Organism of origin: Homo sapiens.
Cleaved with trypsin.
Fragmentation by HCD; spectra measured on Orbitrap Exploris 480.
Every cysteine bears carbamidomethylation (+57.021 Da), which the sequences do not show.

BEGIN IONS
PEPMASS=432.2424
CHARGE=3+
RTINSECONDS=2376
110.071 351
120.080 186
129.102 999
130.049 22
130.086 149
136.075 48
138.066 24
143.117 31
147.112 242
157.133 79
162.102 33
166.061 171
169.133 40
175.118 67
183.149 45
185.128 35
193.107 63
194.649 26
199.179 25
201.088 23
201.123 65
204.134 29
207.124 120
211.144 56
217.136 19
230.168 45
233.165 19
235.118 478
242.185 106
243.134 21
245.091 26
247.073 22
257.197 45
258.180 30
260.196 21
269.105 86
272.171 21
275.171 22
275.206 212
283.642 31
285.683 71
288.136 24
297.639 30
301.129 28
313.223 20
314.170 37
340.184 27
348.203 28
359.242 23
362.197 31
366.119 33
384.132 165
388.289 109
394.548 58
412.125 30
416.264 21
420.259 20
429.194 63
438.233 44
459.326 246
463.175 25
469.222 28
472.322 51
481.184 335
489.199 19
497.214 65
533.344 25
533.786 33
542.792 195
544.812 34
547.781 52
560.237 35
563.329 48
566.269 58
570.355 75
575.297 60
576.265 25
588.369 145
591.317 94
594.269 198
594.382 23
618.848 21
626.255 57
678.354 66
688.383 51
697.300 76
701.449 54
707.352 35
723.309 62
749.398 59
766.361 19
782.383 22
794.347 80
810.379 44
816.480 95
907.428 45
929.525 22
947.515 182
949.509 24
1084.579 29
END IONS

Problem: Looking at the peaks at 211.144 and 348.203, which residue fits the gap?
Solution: The gap amounts to 137.059; the matching residue is histidine (H) at residue mass 137.059.

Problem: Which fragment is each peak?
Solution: y1-H2O at 129.102, imm(H) at 110.071, int PHMD at 481.184, y4 at 459.326, y1 at 147.112, y2 at 275.206, b5 at 594.269, y9++ at 542.792, y8 at 947.515, int HMD at 384.132, y1-NH3 at 130.086, y5 at 588.369, y3 at 388.289, y7 at 816.480, y10++ at 591.317, y5-H2O at 570.355, y5-H2O++ at 285.683, int HMDI at 497.214, int DIEA at 429.194, int PHMDIE at 723.309, y10+++ at 394.548, b2 at 211.144, y6 at 701.449, a2 at 183.149, b8 at 907.428, y2-H2O at 257.197, y4++ at 230.168, int IEA at 314.170, b6 at 707.352, y9-H2O++ at 533.786, y9+++ at 362.197, b5++ at 297.639, y2-NH3 at 258.180, y9 at 1084.579, b3 at 348.203, y3++ at 194.649, b5-H2O at 576.265, int ALK at 313.223, int MDIE at 489.199

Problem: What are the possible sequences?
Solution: IPHMDIEALKK (very high, 99%)